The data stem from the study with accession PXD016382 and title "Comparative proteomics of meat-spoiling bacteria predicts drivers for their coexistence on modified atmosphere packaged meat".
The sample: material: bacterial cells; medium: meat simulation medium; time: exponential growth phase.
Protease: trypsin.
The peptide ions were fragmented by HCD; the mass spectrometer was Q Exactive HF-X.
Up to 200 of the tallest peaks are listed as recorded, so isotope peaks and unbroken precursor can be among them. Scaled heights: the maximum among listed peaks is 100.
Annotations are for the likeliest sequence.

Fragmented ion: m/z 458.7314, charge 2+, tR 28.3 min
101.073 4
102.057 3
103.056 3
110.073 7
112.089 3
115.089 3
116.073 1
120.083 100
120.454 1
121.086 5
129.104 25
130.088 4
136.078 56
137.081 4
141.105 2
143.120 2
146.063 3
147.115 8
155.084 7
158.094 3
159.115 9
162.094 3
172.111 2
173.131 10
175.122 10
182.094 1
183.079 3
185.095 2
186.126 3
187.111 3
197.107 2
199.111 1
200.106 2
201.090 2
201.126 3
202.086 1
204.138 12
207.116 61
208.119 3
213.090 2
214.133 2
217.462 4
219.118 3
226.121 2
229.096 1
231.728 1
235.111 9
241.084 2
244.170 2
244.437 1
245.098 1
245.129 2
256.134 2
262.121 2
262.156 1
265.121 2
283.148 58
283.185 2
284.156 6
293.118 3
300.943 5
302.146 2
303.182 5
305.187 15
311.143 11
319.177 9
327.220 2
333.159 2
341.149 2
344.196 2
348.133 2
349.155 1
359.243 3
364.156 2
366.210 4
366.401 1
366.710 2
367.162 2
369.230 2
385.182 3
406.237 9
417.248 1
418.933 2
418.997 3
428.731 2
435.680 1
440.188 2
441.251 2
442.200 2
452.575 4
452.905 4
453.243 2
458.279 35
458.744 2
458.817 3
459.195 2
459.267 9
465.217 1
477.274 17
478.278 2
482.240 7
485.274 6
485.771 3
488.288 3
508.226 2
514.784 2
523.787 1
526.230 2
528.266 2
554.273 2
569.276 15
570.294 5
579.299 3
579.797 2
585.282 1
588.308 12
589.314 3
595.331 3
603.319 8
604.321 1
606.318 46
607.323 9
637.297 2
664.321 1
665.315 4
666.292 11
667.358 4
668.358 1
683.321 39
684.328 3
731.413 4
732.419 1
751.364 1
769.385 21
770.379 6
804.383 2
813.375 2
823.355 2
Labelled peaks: 147.12 = y1 +K; 204.14 = y2 +G; 305.19 = y3 +T; 406.24 = y4 +T; 477.27 = y5 +A; 606.32 = y6 +E; 769.39 = y7 +Y; 311.14 = b2 +FY; 440.19 = b3 +E; 129.10 = y1-H2O; 130.09 = y1-NH3; 186.13 = y2-H2O; 187.11 = y2-NH3; 588.31 = y6-H2O; 283.15 = a2; 183.08 = int EA-H2O; 201.09 = int EA; 265.12 = int YE-CO; 293.12 = int YE; 364.16 = int YEA; 102.06 = immonium E; 120.08 = immonium F; 136.08 = immonium Y; 121.09 = immonium F 13C; 137.08 = immonium Y 13C; 478.28 = y5 13C; 589.31 = y6-H2O 13C; 607.32 = y6 13C
Shortlist:
- FYEATTGK: 99%
Formula: C42H61N9O14
Cleavages seen: 7 of 7
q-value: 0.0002
Measured neutral mass: 915.448 Da
Probably co-isolated: SFNSYGSR, 2+, precursor 459.21. Ions: 175.12 = y1; 235.11 = b2; 262.16 = y2; 319.18 = y3; 349.16 = b3; 482.24 = y4; 569.28 = y5; 683.32 = y6